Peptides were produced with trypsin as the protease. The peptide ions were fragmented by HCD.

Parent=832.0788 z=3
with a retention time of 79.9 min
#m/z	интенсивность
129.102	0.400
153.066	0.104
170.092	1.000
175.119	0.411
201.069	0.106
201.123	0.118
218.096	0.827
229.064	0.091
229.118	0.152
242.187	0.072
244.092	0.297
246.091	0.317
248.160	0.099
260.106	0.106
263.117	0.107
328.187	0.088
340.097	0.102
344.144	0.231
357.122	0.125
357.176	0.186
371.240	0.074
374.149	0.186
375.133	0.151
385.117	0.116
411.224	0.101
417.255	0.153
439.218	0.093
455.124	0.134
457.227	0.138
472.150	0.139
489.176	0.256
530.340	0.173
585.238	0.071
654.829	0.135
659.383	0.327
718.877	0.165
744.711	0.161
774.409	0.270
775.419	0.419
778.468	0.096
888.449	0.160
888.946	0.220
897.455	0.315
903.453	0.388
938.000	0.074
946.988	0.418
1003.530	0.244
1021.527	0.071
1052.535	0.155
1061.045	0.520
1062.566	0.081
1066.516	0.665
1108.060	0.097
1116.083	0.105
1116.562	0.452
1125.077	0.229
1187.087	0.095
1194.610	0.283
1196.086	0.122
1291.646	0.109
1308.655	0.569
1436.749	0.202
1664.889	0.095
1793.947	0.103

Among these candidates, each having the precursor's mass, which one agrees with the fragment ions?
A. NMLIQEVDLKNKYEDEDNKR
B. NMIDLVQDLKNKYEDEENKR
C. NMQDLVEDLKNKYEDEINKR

Answer: C
Matched b and y ions per candidate: 4 for A, 4 for B and 21 for C.

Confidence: 99%
Ion assignments: 218.096 a2, 1066.516 y8, 1308.655 y10, 1061.045 y17++, 1116.562 y18-NH3++, 775.419 y12++, 946.988 y15++, 175.119 y1, 903.453 y7, 659.383 y5, 246.091 b2, 897.455 y14++, 244.092 int. QD, 1194.610 y9, 774.409 y6, 489.176 b4, 1003.530 y16++, 344.144 int. VED, 1125.077 y18++, 888.946 y14-NH3++, 1436.749 y11, 374.149 b3, 357.176 int. QDL, 530.340 y4, 718.877 y11++, 888.449 y14-H2O++, 1052.535 y17-NH3++, 417.255 y3, 229.118 int. DL, 375.133 int. MQD, 472.150 b4-NH3, 457.227 int. DLVE, 654.829 y10++, 357.122 b3-NH3, 201.123 int. DL-CO, 260.106 int. MQ, 229.064 b2-NH3, 328.187 int. DLV, 371.240 int. KNK, 242.187 int. LK, 585.238 b5-NH3